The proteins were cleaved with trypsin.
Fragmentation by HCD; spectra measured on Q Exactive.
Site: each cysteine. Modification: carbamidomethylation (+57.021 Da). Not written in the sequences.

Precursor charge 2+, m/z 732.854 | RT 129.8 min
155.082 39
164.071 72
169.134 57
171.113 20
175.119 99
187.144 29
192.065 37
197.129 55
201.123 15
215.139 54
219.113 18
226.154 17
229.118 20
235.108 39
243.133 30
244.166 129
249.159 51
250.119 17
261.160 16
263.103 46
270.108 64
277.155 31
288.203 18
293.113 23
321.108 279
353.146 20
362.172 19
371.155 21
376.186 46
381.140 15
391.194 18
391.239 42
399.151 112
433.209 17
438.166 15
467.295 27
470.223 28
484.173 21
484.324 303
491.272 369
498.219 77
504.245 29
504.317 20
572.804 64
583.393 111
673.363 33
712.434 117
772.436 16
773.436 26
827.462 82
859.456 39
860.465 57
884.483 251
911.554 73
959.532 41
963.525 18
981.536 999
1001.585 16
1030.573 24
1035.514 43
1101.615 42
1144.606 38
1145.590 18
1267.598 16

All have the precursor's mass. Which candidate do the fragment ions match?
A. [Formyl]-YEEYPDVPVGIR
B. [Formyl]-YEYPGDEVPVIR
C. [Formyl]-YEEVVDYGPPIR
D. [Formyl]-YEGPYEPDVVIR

Option B.

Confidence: strong, 85%
Interpreted peaks:
mz,ion
155.08,int PG
164.07,a1
169.13,int VP-28
175.12,y1
192.07,b1
197.13,int VP
201.12,int EV-28
229.12,int EV
270.11,int PGD
288.20,y2
293.11,a2
321.11,b2
399.15,int PGDE
467.30,y4-17
484.17,b3
484.32,y4
491.27,y9(2+)
498.22,int PGDEV
572.80,y10(2+)
583.39,y5
712.43,y6
827.46,y7
884.48,y8
963.53,y9-18
981.54,y9
1144.61,y10